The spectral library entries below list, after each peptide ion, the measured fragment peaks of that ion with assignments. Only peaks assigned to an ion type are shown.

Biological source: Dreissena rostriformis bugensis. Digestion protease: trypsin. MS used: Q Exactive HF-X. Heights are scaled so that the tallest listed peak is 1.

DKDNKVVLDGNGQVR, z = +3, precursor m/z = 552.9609
m=101.071;h=0.11 Imm-Q
m=175.119;h=0.38 y1
m=226.119;h=0.30 b2-H2O
m=350.684;h=0.12 b6++
m=457.243;h=0.15 int DNKV
m=459.267;h=0.27 y4
m=573.312;h=0.15 y5
m=601.294;h=0.18 b5
m=630.331;h=0.88 y6
m=682.352;h=0.14 b6-H2O
m=683.341;h=0.15 b6-NH3
m=700.362;h=0.21 b6
m=728.334;h=0.12 y7-NH3
m=745.358;h=1.00 y7
m=799.434;h=0.11 b7
m=858.441;h=0.61 y8
m=957.509;h=0.30 y9
Confidence: near certain

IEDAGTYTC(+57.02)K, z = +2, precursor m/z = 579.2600
m=102.055;h=0.14 Imm-E
m=129.102;h=0.83 y1-H2O
m=130.086;h=0.10 y1-NH3
m=136.075;h=0.12 Imm-Y
m=147.113;h=0.18 y1
m=215.139;h=1.00 a2
m=243.134;h=0.42 b2
m=262.086;h=0.12 int TC(+57.02)
m=307.143;h=0.49 y2
m=358.160;h=0.26 b3
m=408.191;h=0.52 y3
m=571.248;h=0.24 y4
m=729.319;h=0.22 y6
m=800.358;h=0.33 y7
m=915.385;h=0.60 y8
m=1026.423;h=0.11 y9-H2O
m=1044.429;h=0.25 y9
Confidence: near certain

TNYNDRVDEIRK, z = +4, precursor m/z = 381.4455
m=129.102;h=0.16 y1-H2O
m=136.076;h=1.00 Imm-Y
m=147.112;h=0.10 y1
m=208.653;h=0.12 y3++
m=216.098;h=0.10 b2
m=264.169;h=0.20 y4-H2O++
m=286.187;h=0.08 y2-NH3
m=303.214;h=0.14 y2
m=416.298;h=0.29 y3
m=458.273;h=0.22 y7++
m=500.248;h=0.13 int RVDE
m=515.786;h=0.46 y8++
m=545.340;h=0.21 y4
m=563.800;h=0.08 y9-H2O++
m=564.295;h=0.32 y9-NH3++
m=572.807;h=0.86 y9++
m=654.337;h=0.13 y10++
m=660.363;h=0.23 y5
Confidence: near certain